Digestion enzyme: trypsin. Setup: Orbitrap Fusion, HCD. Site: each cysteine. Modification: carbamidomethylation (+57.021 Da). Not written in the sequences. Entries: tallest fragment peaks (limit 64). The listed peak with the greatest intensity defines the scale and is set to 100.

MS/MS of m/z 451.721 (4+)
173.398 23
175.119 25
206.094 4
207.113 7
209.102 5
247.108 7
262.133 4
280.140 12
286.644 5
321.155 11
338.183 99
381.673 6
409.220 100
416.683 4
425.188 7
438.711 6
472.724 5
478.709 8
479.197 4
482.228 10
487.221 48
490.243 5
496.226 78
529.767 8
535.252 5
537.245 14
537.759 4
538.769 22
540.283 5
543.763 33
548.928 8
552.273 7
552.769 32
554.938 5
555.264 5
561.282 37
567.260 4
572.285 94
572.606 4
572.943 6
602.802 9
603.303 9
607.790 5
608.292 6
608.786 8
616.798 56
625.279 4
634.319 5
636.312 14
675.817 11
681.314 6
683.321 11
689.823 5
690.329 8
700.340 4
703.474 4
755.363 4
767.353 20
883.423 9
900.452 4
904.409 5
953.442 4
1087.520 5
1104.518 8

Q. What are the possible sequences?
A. AAHEQVMHSLQYAYR
Probability: 99%
Lower-ranked matches: nothing close

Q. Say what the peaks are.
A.
175.119,y1
209.102,internal AH
262.133,b3-H2O
280.140,b3
286.644,y4(2+)
321.155,y2-NH3
338.183,y2
409.220,y3
487.221,b9-H2O(2+)
496.226,b9(2+)
537.245,b5
543.763,b10-H2O(2+)
552.769,b10(2+)
555.264,y4-NH3
572.285,y4
607.790,b11-H2O(2+)
608.292,b11-NH3(2+)
616.798,b11(2+)
634.319,y10(2+)
636.312,b6
683.321,y5-NH3
689.823,b12-NH3(2+)
690.329,b12-NH3(2+) isotope
700.340,y5
767.353,b7
883.423,y7-NH3
900.452,y7
904.409,b8
1104.518,b10

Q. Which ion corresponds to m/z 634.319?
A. m/z 634.319 is labelled y10(2+), which refers to the last 10 residues (VMHSLQYAYR), charge 2+.

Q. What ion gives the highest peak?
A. The peak at m/z 409.220 is y3: the last 3 residues (AYR), charge 1+.

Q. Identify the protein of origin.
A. Large ribosomal subunit protein bL20 (rplT, A0A0D8FT79), residues 34 to 48.

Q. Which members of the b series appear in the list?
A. b3, b5, b6, b7, b8, b9, b10 and b11.